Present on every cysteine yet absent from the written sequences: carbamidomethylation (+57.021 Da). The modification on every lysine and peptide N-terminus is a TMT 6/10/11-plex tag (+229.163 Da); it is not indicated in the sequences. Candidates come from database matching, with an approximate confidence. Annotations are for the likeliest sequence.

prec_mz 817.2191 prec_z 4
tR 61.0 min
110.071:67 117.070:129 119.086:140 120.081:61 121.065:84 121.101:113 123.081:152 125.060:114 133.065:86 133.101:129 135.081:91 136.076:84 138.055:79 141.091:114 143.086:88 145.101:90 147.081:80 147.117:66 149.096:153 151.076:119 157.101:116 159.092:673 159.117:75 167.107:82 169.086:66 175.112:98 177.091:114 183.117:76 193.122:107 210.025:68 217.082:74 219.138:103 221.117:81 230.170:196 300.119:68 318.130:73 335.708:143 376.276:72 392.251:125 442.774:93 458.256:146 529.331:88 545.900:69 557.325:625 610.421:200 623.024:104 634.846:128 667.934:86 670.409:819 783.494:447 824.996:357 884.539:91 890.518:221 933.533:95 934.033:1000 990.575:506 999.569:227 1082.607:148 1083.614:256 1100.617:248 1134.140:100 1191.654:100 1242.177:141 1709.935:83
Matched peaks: 376.276: y_1 +K | 545.900: y_3²⁺ +KK | 610.421: y_4²⁺ +E | 667.934: y_5²⁺ +D | 824.996: y_8²⁺ +GQE | 890.518: y_9²⁺ +M | 934.033: y_10²⁺ +S | 623.024: y_10³⁺ | 990.575: y_11²⁺ +I | 1083.614: y_12²⁺ +W | 1134.140: y_13²⁺ +T | 1191.654: y_14²⁺ +D | 1242.177: y_15²⁺ +T | 458.256: b_3 +GGN | 557.325: b_4 +V | 670.409: b_5 +L | 783.494: b_6 +I | 884.539: b_7 +T | 999.569: b_8 +D | 1100.617: b_9 +T | 1082.607: b_9-H2O | 529.331: a_4 | 217.082: internal TD | 300.119: internal TDT-H2O | 318.130: internal TDT | 159.092: imm(W) | 230.170: intact tag
Interpretation: GGNVLITDTWISMGQEDEKKK [near certain, 99%]
Mods: only the fixed ones; Mass error: +8.4 ppm; Matched intensity: 66%; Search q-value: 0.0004; Protein match: Ornithine transcarbamylase, mitochondrial (Otc, P11725); Residues: 256-276; Order taken from the database: G1-N3, G14-E16

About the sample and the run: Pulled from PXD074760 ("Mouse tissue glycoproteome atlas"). Organism of origin: Mus musculus. enzyme=trypsin. These are HCD spectra acquired on Orbitrap Exploris 240.